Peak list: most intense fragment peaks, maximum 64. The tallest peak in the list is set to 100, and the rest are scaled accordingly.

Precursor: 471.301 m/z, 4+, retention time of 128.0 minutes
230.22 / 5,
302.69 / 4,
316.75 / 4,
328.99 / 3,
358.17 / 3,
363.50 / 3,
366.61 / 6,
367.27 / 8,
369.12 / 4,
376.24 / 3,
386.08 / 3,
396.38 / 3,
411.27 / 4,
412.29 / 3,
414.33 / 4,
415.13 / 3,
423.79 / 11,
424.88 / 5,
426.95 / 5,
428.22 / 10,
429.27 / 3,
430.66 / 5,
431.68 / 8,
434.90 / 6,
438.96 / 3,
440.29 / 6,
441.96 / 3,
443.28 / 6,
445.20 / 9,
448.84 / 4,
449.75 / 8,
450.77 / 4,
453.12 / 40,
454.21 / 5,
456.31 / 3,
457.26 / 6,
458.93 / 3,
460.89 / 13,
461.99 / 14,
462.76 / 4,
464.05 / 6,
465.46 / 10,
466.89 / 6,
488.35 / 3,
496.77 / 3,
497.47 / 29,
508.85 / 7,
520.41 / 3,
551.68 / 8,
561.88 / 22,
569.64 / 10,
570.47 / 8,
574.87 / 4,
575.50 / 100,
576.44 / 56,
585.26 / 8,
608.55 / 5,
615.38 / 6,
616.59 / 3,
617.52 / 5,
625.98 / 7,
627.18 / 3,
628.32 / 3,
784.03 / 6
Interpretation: [+229.1629]-RVFQEFIK[+229.1629]K[+229.1629]
Estimated probability: 0.99
Mods: a TMT 6/10/11-plex tag on the N-terminus, a TMT 6/10/11-plex tag on K8 and a TMT 6/10/11-plex tag on K9 | Elemental formula: C81[13C]12H151N18[15N]3O19 | Explained intensity: 32% | Backbone bonds with an ion: 5 of 8 | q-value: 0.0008
Ion assignments:
367.27 → y2^2
376.24 → y1
423.79 → y3^2
445.20 → b5^2
497.47 → y4^2
561.88 → y5^2
575.50 → b7^2

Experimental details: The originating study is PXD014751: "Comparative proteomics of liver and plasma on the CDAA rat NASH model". Sampled organism(s): Rattus norvegicus. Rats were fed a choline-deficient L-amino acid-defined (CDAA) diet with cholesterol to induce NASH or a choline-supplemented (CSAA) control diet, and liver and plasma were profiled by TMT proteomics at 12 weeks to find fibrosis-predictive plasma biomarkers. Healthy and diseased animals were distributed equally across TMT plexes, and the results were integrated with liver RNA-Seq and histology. The sample: strain: Han Wistar (RjHan:WI); time: 12 weeks on diet; diet: CDAA and CSAA animals mixed in one TMT plex. Cleaved with trypsin. For these measurements the instrument was Orbitrap Fusion Lumos and fragmentation was done by CID. MS2 resolution: low (0.5 m/z tolerance).